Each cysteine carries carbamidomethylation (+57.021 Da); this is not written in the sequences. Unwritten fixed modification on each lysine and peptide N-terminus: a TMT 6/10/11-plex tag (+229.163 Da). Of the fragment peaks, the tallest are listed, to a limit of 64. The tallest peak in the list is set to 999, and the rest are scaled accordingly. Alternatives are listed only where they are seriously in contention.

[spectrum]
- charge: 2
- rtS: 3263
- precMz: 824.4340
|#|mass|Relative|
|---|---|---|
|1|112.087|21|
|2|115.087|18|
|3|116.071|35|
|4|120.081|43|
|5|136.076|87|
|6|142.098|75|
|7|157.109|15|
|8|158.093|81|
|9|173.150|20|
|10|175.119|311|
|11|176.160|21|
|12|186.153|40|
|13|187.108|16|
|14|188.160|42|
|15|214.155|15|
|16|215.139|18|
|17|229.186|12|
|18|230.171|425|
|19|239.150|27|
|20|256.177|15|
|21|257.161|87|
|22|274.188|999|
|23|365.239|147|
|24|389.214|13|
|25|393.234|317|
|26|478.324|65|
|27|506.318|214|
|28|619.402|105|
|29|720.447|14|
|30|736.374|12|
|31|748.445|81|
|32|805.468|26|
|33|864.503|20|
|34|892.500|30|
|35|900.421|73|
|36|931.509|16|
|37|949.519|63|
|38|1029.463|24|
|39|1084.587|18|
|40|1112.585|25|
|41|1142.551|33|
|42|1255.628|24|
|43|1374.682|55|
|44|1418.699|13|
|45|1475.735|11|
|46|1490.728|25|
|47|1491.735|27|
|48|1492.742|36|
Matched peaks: 175.119: y1; 274.188: y2; 389.214: y3; 900.421: y8; 1029.463: y9; 1142.551: y10; 1255.628: y11; 393.234: b1; 506.318: b2; 619.402: b3; 748.445: b4; 805.468: b5; 892.500: b6; 949.519: b7; 1112.585: b8; 1374.682: b10; 157.109: y1-H2O; 158.093: y1-NH3; 256.177: y2-H2O; 257.161: y2-NH3; 931.509: b7-H2O; 365.239: a1; 478.324: a2; 720.447: a4; 864.503: a6; 1084.587: a8; 112.087: imm. R-NH3; 120.081: imm. F; 136.076: imm. Y; 230.171: tag ion
Peptide candidates:
1. YILEGSGYFDVR (confident)
Modifications: only the fixed ones
Molecular formula: C74[13C]4H115N16[15N]O22
Monoisotopic mass: 1646.8507 Da
Mass error: +1.7 ppm
Bond coverage: 11 of 11

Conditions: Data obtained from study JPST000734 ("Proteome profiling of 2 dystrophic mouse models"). Sampled organism(s): Mus musculus. The sample: strain: C57BL/6 background; material: tibialis anterior muscle; health: mixed: healthy and Duchenne muscular dystrophy models; time: 16 weeks of age; multiplexed genotypes: wild type, mdx, mdx52 (3 mice each); fraction: IEF fraction 37. Peptides were produced with trypsin as the protease. Data were collected with HCD fragmentation on Q Exactive.